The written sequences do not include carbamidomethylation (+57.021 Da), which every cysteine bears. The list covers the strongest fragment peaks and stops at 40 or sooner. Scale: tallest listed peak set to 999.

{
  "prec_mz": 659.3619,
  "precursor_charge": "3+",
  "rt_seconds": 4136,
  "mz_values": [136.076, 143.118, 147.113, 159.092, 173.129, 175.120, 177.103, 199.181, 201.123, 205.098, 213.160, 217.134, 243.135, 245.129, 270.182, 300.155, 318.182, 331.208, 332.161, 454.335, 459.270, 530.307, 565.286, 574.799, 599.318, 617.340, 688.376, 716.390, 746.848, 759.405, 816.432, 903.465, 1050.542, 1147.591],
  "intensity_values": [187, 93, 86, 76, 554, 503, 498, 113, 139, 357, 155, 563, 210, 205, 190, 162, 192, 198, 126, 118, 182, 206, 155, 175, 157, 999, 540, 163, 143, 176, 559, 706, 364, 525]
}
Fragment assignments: 175.12 (y1) | 331.21 (y3) | 459.27 (y4) | 530.31 (y5) | 688.38 (y7) | 759.41 (y8) | 816.43 (y9) | 903.47 (y10) | 1050.54 (y11) | 1147.59 (y12) | 205.10 (b2) | 318.18 (b3) | 617.34 (b6) | 716.39 (b7) | 565.29 (y12-H2O++) | 599.32 (b6-H2O) | 177.10 (a2) | 213.16 (internal LV) | 217.13 (internal PF-CO) | 243.14 (internal LE) | 245.13 (internal PF) | 270.18 (internal GLV) | 300.16 (internal LEG) | 332.16 (internal PFS)
Proposed peptide: GFLEGLVLPFSGAASAQGVR (0.99)
Modified residues: none
Molecular formula: C90H142N24O26
Theoretical neutral mass: 1975.0527 Da
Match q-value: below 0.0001
Source protein: Collagen alpha-1(VII) chain (Col7a1, Q63870)
Position in protein: 60-79
Neutral mass: 1975.064 Da
Residues the ladder does not order: G1-F2, E4-L6, A14-S15, G18-V19

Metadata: Species: Mus musculus. Conditions of this sample: strain: GAN-KP gastric cancer cells; material: extracellular vesicles from conditioned medium. Proteins were proteolysed with trypsin. Instrument = Q Exactive.